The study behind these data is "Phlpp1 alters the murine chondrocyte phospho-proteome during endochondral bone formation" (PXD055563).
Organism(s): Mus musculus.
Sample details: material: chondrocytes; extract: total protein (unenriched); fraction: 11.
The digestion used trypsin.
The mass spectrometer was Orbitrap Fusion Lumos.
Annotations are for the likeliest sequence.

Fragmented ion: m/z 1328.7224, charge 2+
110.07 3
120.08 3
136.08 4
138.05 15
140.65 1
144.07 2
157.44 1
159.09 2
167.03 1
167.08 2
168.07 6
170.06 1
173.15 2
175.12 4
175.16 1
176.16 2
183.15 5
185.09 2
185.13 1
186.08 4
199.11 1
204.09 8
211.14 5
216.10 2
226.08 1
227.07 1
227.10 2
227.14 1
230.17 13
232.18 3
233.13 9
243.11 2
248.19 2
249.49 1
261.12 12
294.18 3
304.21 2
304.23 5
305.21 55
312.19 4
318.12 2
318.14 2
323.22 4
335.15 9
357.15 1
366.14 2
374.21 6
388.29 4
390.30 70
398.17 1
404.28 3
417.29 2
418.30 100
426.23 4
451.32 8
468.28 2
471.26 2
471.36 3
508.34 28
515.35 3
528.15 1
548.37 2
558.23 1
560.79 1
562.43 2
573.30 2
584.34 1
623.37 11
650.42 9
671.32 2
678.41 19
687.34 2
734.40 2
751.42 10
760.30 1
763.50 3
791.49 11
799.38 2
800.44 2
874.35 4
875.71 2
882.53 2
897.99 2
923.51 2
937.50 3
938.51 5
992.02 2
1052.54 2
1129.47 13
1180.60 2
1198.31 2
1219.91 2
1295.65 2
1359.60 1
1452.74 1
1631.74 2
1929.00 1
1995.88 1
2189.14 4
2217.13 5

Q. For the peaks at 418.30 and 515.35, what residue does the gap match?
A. The gap is 97.05, which matches proline (P), residue mass 97.05.

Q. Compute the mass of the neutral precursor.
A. 2655.430 Da, which is the difference m/z − 1.00728 multiplied by 2.

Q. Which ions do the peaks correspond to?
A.
y1 +K(tmtpro): 451.32
y2 +G: 508.34
y3 +D: 623.37
y4 +Q: 751.42
y5 +W: 937.50
b1 +(tmtpro)-I: 418.30
b2 +P: 515.35
b3 +Y: 678.41
b4 +L: 791.49
y4-NH3: 734.40
a1: 390.30
a3: 650.42
a4: 763.50
int. LP-CO: 183.15
int. LP: 211.14
int. TN: 216.10
int. PY-CO: 233.13
int. NQ: 243.11
int. PY: 261.12
int. PIT-H2O: 294.18
int. PIT: 312.19
int. NQN: 357.15
int. PYL: 374.21
int. PITN: 426.23
int. PYLP: 471.26
int. PITNF: 573.30
int. PYLPI: 584.34
int. PITNFN: 687.34
F immonium: 120.08
Y immonium: 136.08
W immonium: 159.09
tag ion: 305.21

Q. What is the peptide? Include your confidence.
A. (tmtpro)-IPYLPITNFNQNWQDGK(tmtpro)
Est. probability: 99%
Also possible: none in contention

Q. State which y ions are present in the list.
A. y1, y2, y3, y4 and y5.